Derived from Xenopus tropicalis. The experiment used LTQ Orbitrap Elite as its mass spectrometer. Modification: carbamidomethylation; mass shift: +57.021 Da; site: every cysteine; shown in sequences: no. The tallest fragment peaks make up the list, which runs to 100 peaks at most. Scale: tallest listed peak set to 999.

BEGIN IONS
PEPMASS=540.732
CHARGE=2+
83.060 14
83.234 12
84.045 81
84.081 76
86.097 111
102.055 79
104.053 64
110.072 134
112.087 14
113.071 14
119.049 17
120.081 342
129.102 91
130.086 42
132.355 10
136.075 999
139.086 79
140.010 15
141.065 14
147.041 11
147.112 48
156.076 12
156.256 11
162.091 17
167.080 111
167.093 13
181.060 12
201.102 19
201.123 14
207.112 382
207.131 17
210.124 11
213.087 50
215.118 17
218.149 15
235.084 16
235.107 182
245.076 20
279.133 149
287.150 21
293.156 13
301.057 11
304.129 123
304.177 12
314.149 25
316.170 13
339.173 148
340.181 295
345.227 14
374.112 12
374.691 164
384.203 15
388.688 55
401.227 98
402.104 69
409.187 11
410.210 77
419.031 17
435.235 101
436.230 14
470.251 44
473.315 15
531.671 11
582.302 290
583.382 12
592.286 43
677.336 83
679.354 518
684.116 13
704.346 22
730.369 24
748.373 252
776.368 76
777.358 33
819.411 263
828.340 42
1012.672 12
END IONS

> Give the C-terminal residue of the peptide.
Residue: tyrosine (Y).

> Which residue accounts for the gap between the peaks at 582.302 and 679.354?
Spacing 97.052 -> proline (P), residue mass 97.053.

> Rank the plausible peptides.
YAS(+79.97)PFRPY
Match probability: 99%

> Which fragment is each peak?
y2 (279.133), y3 (435.235), y4 (582.302), y5 (679.354), y5^2+ (340.181), b2 (235.107), b3 (402.104), y6-H3PO4 (748.373), y6-H2O (828.340), y6-H3PO4^2+ (374.691), y7-H3PO4 (819.411), y7-H3PO4^2+ (410.210), b3-H3PO4 (304.129), b6-H3PO4 (704.346), a2 (207.112), a3 (374.112), internal FR (304.177), internal PFR (401.227), imm. R-NH3 (112.087), imm. F (120.081), imm. Y (136.075)

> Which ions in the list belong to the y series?
y2, y3, y4 and y5.

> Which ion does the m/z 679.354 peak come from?
The identity of the m/z 679.354 peak is y5: the last 5 residues (PFRPY), charge 1+.